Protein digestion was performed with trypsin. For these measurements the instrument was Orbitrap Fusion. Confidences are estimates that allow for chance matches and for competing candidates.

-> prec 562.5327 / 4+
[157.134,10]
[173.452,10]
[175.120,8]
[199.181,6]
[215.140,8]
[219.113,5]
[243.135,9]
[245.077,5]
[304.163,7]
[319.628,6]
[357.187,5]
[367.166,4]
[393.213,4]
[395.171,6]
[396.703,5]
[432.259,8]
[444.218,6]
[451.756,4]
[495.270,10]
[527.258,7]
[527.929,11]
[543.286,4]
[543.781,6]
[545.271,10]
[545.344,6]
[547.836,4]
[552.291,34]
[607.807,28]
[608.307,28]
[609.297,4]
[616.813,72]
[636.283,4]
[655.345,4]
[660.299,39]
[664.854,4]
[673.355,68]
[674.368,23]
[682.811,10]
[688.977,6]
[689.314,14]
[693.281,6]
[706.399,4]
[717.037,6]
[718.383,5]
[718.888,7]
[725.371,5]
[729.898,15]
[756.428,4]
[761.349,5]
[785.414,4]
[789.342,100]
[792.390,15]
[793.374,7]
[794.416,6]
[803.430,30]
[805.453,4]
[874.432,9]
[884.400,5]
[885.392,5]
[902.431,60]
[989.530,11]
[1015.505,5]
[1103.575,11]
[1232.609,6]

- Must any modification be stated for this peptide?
  No, nothing to report.

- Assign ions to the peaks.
  m/z 789.342: b7
m/z 616.813: y10^2+
m/z 673.355: y11^2+
m/z 902.431: b8
m/z 660.299: b6
m/z 552.291: y9^2+
m/z 803.430: y6
m/z 608.307: y10-H2O^2+ isotope
m/z 607.807: y10-H2O^2+
m/z 729.898: y12^2+
m/z 989.530: y8
m/z 1103.575: y9
m/z 545.271: b5
m/z 495.270: y8^2+
m/z 874.432: a8
m/z 243.135: internal EL
m/z 175.120: y1
m/z 432.259: y3
m/z 215.140: internal EL-CO
m/z 527.258: b5-H2O
m/z 304.163: y2
m/z 543.781: y9-NH3^2+
m/z 1232.609: y10
m/z 444.218: b4
m/z 545.344: y4
m/z 395.171: b7^2+
m/z 794.416: y13^2+
m/z 885.392: b8-NH3
m/z 357.187: b3
m/z 761.349: a7
m/z 1015.505: b9
m/z 245.077: internal DE
m/z 543.286: y9-H2O^2+
m/z 393.213: y6-H2O^2+
m/z 785.414: y6-H2O
m/z 451.756: y7^2+

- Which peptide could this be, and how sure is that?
  RAESTDELIENSVEELKER
Assignment confidence: 0.99

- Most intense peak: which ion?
  The signal at m/z 789.342 is annotated b7: the first 7 residues (RAESTDE), charge 1+.